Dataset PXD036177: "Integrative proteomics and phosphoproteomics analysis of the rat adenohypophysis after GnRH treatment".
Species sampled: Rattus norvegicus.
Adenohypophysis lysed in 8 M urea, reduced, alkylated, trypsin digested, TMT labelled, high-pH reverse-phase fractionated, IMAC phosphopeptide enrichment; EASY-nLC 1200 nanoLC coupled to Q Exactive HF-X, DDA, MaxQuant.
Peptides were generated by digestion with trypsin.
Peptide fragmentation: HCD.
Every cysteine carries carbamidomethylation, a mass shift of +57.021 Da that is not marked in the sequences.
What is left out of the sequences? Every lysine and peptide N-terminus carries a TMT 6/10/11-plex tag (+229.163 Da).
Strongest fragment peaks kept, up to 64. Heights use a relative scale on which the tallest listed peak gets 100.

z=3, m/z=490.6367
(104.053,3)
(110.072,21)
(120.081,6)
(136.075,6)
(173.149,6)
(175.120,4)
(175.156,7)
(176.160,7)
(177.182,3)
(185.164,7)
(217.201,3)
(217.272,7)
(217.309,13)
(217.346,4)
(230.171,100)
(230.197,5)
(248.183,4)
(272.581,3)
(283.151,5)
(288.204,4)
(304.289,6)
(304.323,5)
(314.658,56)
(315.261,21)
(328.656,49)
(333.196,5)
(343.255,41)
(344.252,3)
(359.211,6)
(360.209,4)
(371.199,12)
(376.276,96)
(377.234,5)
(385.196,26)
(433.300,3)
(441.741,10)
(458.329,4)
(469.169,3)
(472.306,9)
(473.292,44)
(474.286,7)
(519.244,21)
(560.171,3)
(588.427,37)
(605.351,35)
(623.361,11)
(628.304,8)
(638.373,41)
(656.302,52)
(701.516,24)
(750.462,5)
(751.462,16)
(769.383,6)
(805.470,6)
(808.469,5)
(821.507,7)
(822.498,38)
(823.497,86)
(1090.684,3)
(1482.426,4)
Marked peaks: y(1) +K (376.276); y(3) +VL (588.427); y(4) +L (701.516); b(1) +E (359.211); b(2) +C (519.244); b(3) +H (656.302); b(3)++ (328.656); b(4) +L (769.383); b(4)++ (385.196); b(5)++ +L (441.741); a(3) (628.304); imm(H) (110.072); tag ion (230.171)
Call: ECHLLVLK
Confidence: 99%
Mods: only the fixed ones
Precursor mass error: +2.8 ppm
Backbone bonds with an ion: 6 of 7